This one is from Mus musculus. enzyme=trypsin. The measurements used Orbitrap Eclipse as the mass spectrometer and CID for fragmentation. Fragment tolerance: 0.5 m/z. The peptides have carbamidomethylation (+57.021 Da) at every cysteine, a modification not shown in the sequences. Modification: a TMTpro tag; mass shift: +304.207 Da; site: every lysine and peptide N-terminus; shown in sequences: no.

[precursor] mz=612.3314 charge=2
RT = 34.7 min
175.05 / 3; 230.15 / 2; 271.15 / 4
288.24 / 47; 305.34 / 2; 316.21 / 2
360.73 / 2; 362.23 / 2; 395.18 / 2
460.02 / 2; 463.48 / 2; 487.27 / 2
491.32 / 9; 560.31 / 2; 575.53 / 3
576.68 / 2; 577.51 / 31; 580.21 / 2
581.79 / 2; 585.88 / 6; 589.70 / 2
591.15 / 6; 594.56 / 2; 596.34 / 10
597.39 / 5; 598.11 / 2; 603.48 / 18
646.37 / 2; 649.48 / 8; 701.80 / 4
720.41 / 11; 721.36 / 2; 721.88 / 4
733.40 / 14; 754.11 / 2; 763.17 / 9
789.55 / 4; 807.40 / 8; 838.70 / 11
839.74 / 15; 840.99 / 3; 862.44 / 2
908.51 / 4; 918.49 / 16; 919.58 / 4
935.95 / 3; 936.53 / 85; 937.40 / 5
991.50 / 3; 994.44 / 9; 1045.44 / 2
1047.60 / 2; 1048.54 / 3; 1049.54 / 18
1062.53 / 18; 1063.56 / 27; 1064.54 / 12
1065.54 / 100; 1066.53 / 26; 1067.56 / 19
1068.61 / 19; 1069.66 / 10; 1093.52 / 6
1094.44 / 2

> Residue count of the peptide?
9 residues.

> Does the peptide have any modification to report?
No modifications to list.

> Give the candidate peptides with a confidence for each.
GESAASEIR
Match probability: 0.99

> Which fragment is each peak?
175.05 is y1, 271.15 is y2-NH3, 288.24 is y2, 362.23 is b1, 487.27 is y4-NH3, 491.32 is b2, 560.31 is b3-H2O, 603.48 is precursor-H2O²⁺, 646.37 is y6, 649.48 is b4, 720.41 is b5, 721.36 is b5 M+1, 733.40 is y7, 789.55 is b6-H2O, 807.40 is b6, 862.44 is y8, 908.51 is a7, 918.49 is b7-H2O, 919.58 is b7-H2O M+1, 936.53 is b7, 937.40 is b7 M+1, 1049.54 is b8

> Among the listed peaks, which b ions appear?
b1, b2, b4, b5, b6, b7 and b8.

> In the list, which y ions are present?
y1, y2, y6, y7 and y8.

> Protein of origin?
Retinol dehydrogenase 12 (Rdh12, Q8BYK4), residues 76 to 84.